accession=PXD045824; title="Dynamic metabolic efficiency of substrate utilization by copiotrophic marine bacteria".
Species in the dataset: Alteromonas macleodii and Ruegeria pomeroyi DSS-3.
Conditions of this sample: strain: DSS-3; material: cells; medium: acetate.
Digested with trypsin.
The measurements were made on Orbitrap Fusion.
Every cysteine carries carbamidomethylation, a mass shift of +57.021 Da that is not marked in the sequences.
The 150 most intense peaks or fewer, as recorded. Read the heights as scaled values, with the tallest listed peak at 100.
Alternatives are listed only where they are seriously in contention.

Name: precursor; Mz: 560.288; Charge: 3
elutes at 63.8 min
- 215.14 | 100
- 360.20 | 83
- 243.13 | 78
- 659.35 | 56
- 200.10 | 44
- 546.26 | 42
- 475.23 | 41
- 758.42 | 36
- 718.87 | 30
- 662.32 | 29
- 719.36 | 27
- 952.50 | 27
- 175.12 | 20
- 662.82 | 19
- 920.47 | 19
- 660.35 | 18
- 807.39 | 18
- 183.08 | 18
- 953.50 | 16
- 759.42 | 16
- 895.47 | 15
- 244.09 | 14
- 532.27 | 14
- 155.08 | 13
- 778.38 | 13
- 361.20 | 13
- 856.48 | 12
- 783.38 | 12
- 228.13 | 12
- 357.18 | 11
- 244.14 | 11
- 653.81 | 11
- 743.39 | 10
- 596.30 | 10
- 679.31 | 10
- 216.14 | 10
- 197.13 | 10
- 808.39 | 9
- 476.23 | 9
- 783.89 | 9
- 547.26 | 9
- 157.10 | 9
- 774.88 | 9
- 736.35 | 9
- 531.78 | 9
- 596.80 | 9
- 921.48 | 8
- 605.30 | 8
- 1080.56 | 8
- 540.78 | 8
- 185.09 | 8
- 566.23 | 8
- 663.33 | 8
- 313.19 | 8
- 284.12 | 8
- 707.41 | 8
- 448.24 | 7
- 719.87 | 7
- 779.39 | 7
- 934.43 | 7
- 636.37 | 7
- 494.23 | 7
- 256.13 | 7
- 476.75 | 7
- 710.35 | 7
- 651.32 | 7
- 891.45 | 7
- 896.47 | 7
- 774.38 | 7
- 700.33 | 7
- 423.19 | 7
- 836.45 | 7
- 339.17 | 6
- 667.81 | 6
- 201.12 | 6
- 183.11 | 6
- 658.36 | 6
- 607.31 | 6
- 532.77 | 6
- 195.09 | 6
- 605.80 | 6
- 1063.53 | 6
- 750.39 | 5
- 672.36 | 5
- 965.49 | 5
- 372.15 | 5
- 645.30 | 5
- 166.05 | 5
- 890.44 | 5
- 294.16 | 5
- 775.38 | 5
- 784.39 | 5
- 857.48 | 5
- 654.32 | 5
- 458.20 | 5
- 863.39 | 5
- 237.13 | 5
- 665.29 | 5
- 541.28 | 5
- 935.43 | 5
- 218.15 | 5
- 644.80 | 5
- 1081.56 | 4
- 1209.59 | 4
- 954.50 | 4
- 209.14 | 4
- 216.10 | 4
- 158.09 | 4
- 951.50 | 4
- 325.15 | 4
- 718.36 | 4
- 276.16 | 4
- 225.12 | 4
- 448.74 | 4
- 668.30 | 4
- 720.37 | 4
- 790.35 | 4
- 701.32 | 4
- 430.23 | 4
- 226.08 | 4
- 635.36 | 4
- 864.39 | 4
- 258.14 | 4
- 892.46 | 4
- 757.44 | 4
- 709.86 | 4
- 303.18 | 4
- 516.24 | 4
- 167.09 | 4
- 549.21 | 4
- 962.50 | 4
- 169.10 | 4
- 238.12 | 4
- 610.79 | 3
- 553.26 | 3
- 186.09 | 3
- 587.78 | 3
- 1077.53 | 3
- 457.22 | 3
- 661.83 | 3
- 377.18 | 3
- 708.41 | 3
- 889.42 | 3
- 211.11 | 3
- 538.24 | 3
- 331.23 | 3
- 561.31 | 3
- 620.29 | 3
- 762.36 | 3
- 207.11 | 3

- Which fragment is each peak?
  y1 +R at 175.12 | y2 +Q at 303.18 | y3 +G at 360.20 | y4 +N[Deamidated] at 475.23 | y4^2+ at 238.12 | y5 +A at 546.26 | y6 +L at 659.35 | y7 +V at 758.42 | y8 +H at 895.47 | y8^2+ at 448.24 | y9 +G at 952.50 | y9^2+ at 476.75 | y10 +Q at 1080.56 | y10^2+ at 540.78 | y11 +E at 1209.59 | y11^2+ at 605.30 | y12^2+ +N at 662.32 | y13^2+ +I at 718.87 | y14^2+ +E at 783.38 | b2 +IE at 243.13 | y1-NH3 at 158.09 | y4-H2O at 457.22 | y4-NH3 at 458.20 | y10-NH3 at 1063.53 | y10-NH3^2+ at 532.27 | y11-H2O^2+ at 596.30 | y12-NH3^2+ at 653.81 | y13-H2O^2+ at 709.86 | y13-NH3^2+ at 710.35 | y14-H2O^2+ at 774.38 | y14-NH3^2+ at 774.88 | b2-H2O at 225.12 | a2 at 215.14 | int GH-CO at 167.09 | int QG at 186.09 | int GH at 195.09 | int HV-CO at 209.14 | int NE-CO at 216.10 | int NE-H2O at 226.08 | int IN at 228.13 | int HV at 237.13 | int NE at 244.09 | int GHV at 294.16 | int EIN-H2O at 339.17 | int EIN at 357.18 | int NEQ at 372.15 | a2 isotope at 216.14 | b2 isotope at 244.14 | y3 isotope at 361.20 | y8^2+ isotope at 448.74 | y4 isotope at 476.23 | y10-NH3^2+ isotope at 532.77 | y10^2+ isotope at 541.28 | y11-H2O^2+ isotope at 596.80 | y11^2+ isotope at 605.80 | y12-NH3^2+ isotope at 654.32 | y6 isotope at 660.35 | y12^2+ isotope at 662.82 | y12^2+ 2nd isotope at 663.33 | y13^2+ isotope at 719.36 | y13^2+ 2nd isotope at 719.87 | y13^2+ 3rd isotope at 720.37 | y7 isotope at 759.42 | y14-NH3^2+ isotope at 775.38 | y14^2+ isotope at 783.89 | y14^2+ 2nd isotope at 784.39 | y8 isotope at 896.47 | y9 isotope at 953.50 | y9 2nd isotope at 954.50 | y10 isotope at 1081.56

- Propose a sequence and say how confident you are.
  IEINEQGHVLAN[Deamidated]GQR [0.99]

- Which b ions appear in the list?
  b2.